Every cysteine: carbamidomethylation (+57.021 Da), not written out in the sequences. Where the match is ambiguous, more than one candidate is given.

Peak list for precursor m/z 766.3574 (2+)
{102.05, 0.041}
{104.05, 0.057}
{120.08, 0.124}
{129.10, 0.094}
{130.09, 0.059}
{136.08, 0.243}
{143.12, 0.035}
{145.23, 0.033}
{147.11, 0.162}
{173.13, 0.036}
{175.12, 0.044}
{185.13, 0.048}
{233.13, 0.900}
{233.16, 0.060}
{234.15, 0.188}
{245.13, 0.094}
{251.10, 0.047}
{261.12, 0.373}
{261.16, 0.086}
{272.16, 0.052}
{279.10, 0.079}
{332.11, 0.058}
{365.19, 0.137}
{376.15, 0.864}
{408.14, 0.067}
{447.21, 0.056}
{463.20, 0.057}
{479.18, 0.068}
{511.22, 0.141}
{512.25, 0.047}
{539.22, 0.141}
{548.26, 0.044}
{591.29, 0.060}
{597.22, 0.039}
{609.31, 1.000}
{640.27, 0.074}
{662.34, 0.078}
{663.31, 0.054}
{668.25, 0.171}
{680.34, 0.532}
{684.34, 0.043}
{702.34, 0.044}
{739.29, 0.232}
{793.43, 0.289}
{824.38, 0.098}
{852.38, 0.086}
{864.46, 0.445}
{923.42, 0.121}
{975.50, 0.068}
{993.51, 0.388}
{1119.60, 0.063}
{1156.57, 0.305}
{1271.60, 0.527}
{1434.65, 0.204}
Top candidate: PYDYEALAPFMSK (0.99)
Mods: none | Elemental formula: C72H102N14O21S | Calculated mass: 1530.7065 Da | Explained intensity: 92% | Bonds covered: 12 of 12 | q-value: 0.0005 | Order not shown by the fragments: none
Peak labels:
ion	m/z
y5	609.31
a2	233.13
b3	376.15
y6	680.34
y11	1271.60
y8	864.46
y9	993.51
b2	261.12
y10	1156.57
y7	793.43
immonium Y	136.08
b6	739.29
y12	1434.65
y2	234.15
b5	668.25
y1	147.11
a4	511.22
b4	539.22
y3	365.19
immonium F	120.08
b8	923.42
a7	824.38
int PF	245.13
y1-H2O	129.10
b7	852.38
int YD	279.10
y6-H2O	662.34
a5	640.27
y9-H2O	975.50
int DYEA	479.18
int DYE	408.14
y5-H2O	591.29
y1-NH3	130.09
int PFMS	463.20
immonium M	104.05
int APFM	447.21
int YD-CO	251.10
y4	512.25
immonium E	102.05

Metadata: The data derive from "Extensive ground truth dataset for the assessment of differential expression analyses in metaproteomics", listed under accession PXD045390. Digestion was done with trypsin. Fragmentation: HCD; instrument: Orbitrap Exploris 480.